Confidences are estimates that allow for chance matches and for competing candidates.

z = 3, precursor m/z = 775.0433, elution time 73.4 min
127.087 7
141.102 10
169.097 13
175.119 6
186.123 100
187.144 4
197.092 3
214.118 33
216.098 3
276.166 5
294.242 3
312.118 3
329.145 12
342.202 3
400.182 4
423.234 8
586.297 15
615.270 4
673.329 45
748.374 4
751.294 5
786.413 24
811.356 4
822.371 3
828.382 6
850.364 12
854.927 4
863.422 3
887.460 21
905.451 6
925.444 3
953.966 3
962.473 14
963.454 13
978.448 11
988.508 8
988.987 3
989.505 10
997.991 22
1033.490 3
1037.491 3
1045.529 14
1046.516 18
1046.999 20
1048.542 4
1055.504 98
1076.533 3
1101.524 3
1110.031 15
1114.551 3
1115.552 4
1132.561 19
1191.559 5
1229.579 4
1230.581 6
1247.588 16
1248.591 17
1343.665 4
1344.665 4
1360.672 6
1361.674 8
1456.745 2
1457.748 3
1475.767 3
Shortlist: no confident match
Precursor neutral mass: 2322.108 Da

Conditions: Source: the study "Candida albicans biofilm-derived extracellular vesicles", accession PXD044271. Organism of origin: Candida albicans. The sample: strain: SC5314; material: biofilm-derived extracellular vesicles; medium: RPMI 1640 with HEPES; time: 48 h biofilm growth. Enzymatic digestion was performed using trypsin. The instrument in this experiment was Q Exactive HF.